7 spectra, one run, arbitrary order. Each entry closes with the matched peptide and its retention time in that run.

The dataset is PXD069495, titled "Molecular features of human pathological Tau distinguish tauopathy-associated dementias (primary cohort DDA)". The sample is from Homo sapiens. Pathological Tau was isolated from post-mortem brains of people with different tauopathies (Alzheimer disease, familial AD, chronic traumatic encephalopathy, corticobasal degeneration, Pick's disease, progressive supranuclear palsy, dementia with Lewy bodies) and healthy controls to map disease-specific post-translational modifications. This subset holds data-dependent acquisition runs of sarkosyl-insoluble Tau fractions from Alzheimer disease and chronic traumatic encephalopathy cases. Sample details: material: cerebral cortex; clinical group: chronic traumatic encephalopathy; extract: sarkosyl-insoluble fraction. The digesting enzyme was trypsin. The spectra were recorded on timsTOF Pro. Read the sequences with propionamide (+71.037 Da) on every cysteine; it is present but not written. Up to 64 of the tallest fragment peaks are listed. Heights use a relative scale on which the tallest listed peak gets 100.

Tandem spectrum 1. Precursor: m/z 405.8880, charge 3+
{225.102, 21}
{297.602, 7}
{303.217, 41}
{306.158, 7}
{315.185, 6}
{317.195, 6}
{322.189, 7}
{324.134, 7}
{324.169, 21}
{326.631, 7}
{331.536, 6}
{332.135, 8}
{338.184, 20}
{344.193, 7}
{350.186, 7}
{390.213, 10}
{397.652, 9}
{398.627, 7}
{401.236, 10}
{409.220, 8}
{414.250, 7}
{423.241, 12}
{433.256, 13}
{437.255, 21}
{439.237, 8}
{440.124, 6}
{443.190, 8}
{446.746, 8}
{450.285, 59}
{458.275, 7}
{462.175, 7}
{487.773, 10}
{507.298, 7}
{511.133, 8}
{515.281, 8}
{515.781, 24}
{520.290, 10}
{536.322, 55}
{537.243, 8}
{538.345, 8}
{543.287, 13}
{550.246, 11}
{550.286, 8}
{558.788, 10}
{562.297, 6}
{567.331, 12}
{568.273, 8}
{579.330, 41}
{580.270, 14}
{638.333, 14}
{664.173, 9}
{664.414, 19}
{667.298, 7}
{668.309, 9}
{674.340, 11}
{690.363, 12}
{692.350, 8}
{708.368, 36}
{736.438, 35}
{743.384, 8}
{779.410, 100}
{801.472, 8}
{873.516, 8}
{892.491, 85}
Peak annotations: 303.217 = y2 +RK; 779.410 = y6; 390.213 = y6^2; 892.491 = y7 +L; 446.746 = y7^2; 515.281 = y8^2 +H; 558.788 = y9^2 +S; 324.169 = b3 +VSH; 437.255 = b4 +L; 550.286 = y9-17^2; 306.158 = b3-18; 338.184 = int SHL
Hits:
1. VSHLESM(+15.99)LRK | good
RT (min): 27.4

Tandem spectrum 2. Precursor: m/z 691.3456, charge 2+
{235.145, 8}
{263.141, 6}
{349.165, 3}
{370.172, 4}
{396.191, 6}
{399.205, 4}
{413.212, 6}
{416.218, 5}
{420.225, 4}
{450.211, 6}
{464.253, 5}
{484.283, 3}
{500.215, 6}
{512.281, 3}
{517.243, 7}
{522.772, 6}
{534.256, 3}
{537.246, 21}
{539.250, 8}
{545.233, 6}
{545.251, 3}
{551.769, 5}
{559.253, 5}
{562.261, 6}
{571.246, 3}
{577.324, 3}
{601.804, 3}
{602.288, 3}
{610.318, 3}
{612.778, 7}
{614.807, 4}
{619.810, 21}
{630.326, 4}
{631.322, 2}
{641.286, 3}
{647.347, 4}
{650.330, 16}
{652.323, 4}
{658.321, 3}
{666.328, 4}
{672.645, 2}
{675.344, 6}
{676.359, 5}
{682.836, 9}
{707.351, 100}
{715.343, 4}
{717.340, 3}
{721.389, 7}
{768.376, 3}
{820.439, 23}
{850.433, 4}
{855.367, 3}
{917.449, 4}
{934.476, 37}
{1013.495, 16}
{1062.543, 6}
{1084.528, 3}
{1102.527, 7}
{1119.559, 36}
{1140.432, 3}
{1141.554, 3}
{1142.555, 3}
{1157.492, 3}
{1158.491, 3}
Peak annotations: 349.165 = y2 +CR; 450.211 = y3 +T; 537.246 = y4 +S; 650.330 = y5 +L; 707.351 = y6 +G; 820.439 = y7 +I; 934.476 = y8 +N; 1062.543 = y9 +Q; 1119.559 = y10 +G; 263.141 = b2 +YV; 562.261 = b5 +GQN; 675.344 = b6 +I; 917.449 = y8-17; 522.772 = y9-18^2; 1102.527 = y10-17; 551.769 = y10-17^2; 545.233 = b5-17; 658.321 = b6-17; 715.343 = b7-17; 235.145 = a2; 682.836 = parent-17^2; 413.212 = int GQNI
Hits:
1. YVGQNIGLSTCR | firm
Another precursor seems to contribute: SGPGAYESGIMVSK, 2+, precursor 691.84. Ions: 370.172 = b5; 464.253 = y4; 721.389 = y7; 850.433 = y8; 1013.495 = y9; 1084.528 = y10; 1141.554 = y11
RT (min): 40.4

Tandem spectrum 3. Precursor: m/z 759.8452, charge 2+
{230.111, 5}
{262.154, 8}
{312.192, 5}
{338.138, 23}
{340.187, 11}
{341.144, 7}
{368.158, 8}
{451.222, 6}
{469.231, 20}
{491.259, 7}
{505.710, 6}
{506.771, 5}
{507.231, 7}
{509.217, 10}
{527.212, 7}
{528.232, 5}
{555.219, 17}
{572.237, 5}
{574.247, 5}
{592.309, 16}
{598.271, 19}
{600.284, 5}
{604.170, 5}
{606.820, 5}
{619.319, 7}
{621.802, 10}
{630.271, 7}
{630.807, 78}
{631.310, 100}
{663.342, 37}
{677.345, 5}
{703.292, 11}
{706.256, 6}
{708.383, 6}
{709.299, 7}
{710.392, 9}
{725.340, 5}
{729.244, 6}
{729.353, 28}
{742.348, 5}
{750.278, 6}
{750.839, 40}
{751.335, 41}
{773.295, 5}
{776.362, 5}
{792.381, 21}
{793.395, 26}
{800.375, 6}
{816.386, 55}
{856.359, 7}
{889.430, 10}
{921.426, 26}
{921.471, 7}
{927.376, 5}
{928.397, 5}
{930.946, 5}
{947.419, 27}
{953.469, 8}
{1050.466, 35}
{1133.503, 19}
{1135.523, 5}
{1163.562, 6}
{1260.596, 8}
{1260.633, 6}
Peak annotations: 262.154 = y2 +SR; 491.259 = y4 +TQ; 592.309 = y5 +T; 663.342 = y6 +A; 792.381 = y7 +E; 921.426 = y8 +E; 1050.466 = y9 +E; 1163.562 = y10 +L; 1260.596 = y11 +P; 630.807 = y11^2; 469.231 = b4; 598.271 = b5 +E; 856.359 = b7 +EE; 927.376 = b8 +A; 621.802 = y11-18^2; 338.138 = b3-18; 451.222 = b4-18; 709.299 = b6-18; 750.839 = parent-18^2; 751.335 = parent-17^2; 340.187 = int EPL; 631.310 = y11^2 13C
Hits:
1. EEPLEEEATTQSR | firm
RT (min): 30.3

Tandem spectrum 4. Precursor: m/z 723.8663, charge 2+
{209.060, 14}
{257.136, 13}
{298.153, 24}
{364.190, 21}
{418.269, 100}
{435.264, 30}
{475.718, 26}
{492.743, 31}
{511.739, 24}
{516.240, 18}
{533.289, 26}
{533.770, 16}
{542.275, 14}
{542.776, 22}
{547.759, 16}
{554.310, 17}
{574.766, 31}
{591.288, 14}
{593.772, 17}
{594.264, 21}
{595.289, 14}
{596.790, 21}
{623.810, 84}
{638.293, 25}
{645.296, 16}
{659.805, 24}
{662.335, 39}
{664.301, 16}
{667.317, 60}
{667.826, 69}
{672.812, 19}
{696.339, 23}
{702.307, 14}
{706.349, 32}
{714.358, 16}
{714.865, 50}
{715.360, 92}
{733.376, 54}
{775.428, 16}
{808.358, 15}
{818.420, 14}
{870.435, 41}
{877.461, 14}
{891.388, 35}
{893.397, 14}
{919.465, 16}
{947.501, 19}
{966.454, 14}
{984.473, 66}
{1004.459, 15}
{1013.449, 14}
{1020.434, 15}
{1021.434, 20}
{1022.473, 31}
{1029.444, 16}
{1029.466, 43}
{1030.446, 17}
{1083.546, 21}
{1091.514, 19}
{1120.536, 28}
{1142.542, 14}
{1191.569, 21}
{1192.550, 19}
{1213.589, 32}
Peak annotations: 418.269 = y4; 533.289 = y5 +D; 662.335 = y6 +E; 733.376 = y7 +A; 870.435 = y8 +H; 984.473 = y9 +N; 492.743 = y9^2; 1083.546 = y10 +V; 542.275 = y10^2; 623.810 = y11^2 +Y; 667.317 = y12^2 +S; 364.190 = b3 +LSY; 714.358 = b6 +VNH; 1029.466 = b9 +AED; 1142.542 = b10 +L; 1213.589 = b11 +A; 966.454 = y9-18; 533.770 = y10-17^2; 696.339 = b6-18; 714.865 = parent-18^2; 715.360 = parent-17^2
Hits:
1. LSYVNHAEDLASK | firm
RT (min): 34.0

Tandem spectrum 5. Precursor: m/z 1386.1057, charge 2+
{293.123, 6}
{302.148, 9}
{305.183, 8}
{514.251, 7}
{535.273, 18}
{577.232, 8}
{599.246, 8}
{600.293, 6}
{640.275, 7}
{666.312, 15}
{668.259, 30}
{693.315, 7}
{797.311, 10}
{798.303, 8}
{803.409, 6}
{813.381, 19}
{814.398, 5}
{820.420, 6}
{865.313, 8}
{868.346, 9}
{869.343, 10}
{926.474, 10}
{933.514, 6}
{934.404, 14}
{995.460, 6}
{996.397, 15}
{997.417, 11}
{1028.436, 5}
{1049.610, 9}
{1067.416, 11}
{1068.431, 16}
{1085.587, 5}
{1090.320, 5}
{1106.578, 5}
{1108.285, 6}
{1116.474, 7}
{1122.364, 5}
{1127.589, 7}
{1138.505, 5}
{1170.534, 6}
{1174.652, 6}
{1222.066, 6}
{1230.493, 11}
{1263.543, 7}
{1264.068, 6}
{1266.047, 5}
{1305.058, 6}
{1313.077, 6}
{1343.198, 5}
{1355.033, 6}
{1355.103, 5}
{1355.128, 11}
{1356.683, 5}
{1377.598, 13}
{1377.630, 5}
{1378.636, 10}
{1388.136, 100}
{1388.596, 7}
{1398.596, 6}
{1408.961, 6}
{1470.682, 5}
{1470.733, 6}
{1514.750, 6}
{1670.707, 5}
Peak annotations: 305.183 = y3 +SAK; 535.273 = y5 +ET; 666.312 = y6 +M; 813.381 = y7 +F; 926.474 = y8 +L; 1470.682 = y13; 668.259 = b5; 797.311 = b6 +E; 868.346 = b7 +A; 996.397 = b8 +Q; 1230.493 = b10 +AY; 1377.598 = parent-17^2; 869.343 = b7 13C
Hits:
1. M(+15.99)VEYEEAQAYADDNSLLFMETSAK | firm
RT (min): 81.2

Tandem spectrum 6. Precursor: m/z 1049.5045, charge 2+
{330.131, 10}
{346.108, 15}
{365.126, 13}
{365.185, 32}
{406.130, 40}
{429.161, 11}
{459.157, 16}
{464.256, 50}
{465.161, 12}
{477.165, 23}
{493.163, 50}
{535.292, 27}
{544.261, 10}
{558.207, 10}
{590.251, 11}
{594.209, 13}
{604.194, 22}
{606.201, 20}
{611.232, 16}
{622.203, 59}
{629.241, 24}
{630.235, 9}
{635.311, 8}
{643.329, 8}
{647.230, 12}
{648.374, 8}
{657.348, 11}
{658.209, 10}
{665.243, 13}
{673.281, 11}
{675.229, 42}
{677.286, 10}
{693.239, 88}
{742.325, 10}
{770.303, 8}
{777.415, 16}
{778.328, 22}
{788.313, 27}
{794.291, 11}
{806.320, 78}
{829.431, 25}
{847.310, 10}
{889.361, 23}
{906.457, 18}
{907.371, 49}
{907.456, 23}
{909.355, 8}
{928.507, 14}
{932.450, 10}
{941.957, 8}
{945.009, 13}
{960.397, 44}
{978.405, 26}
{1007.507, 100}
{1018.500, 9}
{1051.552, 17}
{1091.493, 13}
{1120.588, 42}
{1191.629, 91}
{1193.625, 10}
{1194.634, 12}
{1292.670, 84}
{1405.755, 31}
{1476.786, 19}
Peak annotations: 365.185 = y3 +SMK; 464.256 = y4 +V; 535.292 = y5 +A; 648.374 = y6 +L; 777.415 = y7 +E; 906.457 = y8 +E; 1007.507 = y9 +T; 1120.588 = y10 +I; 1191.629 = y11 +A; 1292.670 = y12 +T; 1405.755 = y13 +L; 1476.786 = y14 +A; 493.163 = b4; 622.203 = b5 +E; 693.239 = b6 +A; 806.320 = b7 +L; 907.371 = b8 +T; 978.405 = b9 +A; 1091.493 = b10 +I; 932.450 = y17-18^2; 346.108 = b3-18; 429.161 = b4-64; 558.207 = b5-64; 604.194 = b5-18; 629.241 = b6-64; 675.229 = b6-18; 742.325 = b7-64; 788.313 = b7-18; 889.361 = b8-18; 960.397 = b9-18; 465.161 = a4; 594.209 = a5; 665.243 = a6; 778.328 = a7; 330.131 = int EEA; 406.130 = int EM(+15.99)E; 477.165 = int M(+15.99)EEA
Hits:
1. SEM(+15.99)EEALTAITEELAVSMK | firm
RT (min): 97.2

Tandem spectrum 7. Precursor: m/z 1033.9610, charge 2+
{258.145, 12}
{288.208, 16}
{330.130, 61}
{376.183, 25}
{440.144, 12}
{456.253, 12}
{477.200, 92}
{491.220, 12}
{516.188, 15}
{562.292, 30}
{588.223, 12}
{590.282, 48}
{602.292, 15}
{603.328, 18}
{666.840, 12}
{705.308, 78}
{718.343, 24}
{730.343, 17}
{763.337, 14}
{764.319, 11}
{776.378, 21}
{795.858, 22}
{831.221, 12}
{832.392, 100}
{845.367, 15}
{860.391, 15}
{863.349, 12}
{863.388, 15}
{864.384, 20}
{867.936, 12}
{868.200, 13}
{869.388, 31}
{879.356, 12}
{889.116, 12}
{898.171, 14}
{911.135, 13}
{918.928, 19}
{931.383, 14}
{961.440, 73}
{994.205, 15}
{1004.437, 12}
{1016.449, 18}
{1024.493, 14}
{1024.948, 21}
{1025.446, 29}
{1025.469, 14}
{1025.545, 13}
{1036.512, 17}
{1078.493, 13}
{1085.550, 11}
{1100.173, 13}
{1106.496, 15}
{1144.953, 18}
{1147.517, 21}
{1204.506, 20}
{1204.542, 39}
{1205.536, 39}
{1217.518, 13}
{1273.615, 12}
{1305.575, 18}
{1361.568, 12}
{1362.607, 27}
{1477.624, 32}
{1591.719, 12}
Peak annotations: 288.208 = y2 +IR; 603.328 = y4 +EW; 718.343 = y5 +D; 832.392 = y7 +GG; 961.440 = y8 +E; 1147.517 = y9 +W; 1204.542 = y10 +G; 1305.575 = y11 +T; 1362.607 = y12 +G; 1477.624 = y13 +D; 795.858 = y14^2 +L; 869.388 = y15^2 +F; 918.928 = y16^2 +V; 330.130 = b3 +DDV; 477.200 = b4 +F; 590.282 = b5 +L; 705.308 = b6 +D; 863.388 = b8 +GT; 1106.496 = b10 +GW; 860.391 = y15-18^2; 845.367 = b8-18; 1217.518 = b11-18; 1024.948 = parent-18^2; 1025.446 = parent-17^2; 376.183 = int FLD; 1205.536 = y10 13C
Hits:
1. DDVFLDGTGWEGGDEWIR | firm
RT (min): 93.3